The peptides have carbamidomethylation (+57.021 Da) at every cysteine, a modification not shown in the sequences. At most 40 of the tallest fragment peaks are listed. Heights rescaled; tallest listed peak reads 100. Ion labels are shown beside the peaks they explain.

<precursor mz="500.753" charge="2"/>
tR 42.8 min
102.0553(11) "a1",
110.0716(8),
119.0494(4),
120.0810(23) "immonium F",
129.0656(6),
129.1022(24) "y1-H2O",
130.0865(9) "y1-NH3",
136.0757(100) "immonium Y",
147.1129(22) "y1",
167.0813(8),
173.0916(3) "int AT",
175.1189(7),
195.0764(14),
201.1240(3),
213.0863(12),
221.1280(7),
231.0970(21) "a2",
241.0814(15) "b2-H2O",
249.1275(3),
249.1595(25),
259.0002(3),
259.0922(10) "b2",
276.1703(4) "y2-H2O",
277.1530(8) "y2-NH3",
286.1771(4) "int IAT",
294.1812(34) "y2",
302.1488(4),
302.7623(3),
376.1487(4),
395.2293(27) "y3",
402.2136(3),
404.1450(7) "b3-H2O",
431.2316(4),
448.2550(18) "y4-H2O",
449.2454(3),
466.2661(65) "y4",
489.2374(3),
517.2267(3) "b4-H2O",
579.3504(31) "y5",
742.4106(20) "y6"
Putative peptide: EEYIATFK
Posterior probability: 0.99
Not ruled out: nothing close
Mods: none; Molecular formula: C47H69N9O15; Share of listed intensity explained: 79%; Backbone bonds with an ion: 6 of 7; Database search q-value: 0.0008

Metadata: Organisms in this study: Mus musculus and Rattus norvegicus. Brain or neuron membrane fractions solubilized in CL-91, affinity-purified, run briefly on SDS-PAGE, lanes cut in two sections, in-gel trypsin digest; nanoLC C18, acetic acid/acetonitrile gradient, Orbitrap Elite (CID top10) or Q Exactive HF-X (HCD top25), positive mode. Digestion enzyme: trypsin.